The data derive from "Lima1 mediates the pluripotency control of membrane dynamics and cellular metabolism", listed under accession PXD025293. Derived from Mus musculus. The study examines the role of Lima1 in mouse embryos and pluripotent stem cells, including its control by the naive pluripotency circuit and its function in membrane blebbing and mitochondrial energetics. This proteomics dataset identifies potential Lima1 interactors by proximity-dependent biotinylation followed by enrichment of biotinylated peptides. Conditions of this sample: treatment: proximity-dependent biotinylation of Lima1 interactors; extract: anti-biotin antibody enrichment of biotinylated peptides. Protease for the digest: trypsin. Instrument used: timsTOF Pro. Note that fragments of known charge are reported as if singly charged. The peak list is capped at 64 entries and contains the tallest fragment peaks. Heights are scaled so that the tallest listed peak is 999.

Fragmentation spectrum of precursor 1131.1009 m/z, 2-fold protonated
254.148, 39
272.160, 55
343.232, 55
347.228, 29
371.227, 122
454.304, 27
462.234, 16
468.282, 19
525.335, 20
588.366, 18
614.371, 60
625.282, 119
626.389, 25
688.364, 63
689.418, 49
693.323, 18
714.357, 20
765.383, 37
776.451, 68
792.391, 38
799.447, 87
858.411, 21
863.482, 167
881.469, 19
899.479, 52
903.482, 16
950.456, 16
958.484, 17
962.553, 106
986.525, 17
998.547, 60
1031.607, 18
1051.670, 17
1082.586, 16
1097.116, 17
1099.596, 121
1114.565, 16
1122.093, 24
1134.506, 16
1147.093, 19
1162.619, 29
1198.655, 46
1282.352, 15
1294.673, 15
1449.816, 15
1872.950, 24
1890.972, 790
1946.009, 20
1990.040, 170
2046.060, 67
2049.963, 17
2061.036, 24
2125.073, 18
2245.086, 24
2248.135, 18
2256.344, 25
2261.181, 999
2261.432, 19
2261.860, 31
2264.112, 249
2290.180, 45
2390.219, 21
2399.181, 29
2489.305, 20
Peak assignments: 799.447 y6; 1099.596 y9 +NSV; 1198.655 y10 +V; 1890.972 y16; 1990.040 y17 +V; 272.160 b3 +GTI; 371.227 b4 +V; 468.282 b5 +P; 688.364 b7 +GY; 950.456 b9 +DF; 1162.619 b11 +LV; 1872.950 y16-H2O; 986.525 y17-H2O^2; 254.148 b3-H2O; 343.232 a4; 1122.093 parent-H2O^2; 2261.181 parent; 693.323 internal PGYDFL
Proposed peptide: GTIVPGYDFLVNSVWPEIVR
Match probability: 0.90
Mods: none | Error: -0.9 ppm | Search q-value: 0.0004 | Protein match: Conserved oligomeric Golgi complex subunit 2 (Cog2, Q921L5) | Organism: Mus musculus | Order not shown by the fragments: G1-I3, G6-Y7, D8-F9, N12-V14, W15-R20